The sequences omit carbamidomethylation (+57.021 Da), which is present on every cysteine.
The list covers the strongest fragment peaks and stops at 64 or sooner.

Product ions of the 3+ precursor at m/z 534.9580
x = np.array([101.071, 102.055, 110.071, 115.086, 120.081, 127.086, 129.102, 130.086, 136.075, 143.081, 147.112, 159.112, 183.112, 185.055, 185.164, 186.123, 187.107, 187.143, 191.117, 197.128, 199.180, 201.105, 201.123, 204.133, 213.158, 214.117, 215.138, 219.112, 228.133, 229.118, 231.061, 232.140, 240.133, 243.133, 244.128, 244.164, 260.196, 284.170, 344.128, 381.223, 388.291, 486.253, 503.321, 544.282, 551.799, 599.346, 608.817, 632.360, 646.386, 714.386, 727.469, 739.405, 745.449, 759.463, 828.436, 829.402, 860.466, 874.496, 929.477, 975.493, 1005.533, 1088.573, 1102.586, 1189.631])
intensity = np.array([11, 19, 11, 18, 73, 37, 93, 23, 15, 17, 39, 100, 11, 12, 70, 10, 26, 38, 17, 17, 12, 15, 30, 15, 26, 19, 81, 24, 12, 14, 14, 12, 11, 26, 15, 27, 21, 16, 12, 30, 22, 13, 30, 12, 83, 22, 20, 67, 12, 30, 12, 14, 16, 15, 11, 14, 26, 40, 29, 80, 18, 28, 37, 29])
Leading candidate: [Carbamyl]-LEKTIDDLEDKLK [0.45]; LEK[Carbamyl]TIDDLEDKLK [0.45]
The site of the modification is ambiguous.
Organism: Homo sapiens
Peak labels under the best match: imm(E) = 102.055 | a1 = 129.102 | y1-NH3 = 130.086 | y1 = 147.112 | y2 = 260.196 | y3 = 388.291 | b8^2 = 486.253 | y4 = 503.321 | y5 = 632.360 | y6 = 745.449 | y7 = 860.466 | y8 = 975.493 | y9 = 1088.573 | y10 = 1189.631

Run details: The biological source of the sample is Homo sapiens. Conditions of this sample: strain: peripheral blood mononuclear cells; material: whole cell lysate; extract: affinity pull-down on immobilised UNC0965 (biotinylated UNC0638). Digestion: trypsin. The peptides were measured on Q Exactive. Note that fragments of known charge are reported as if singly charged.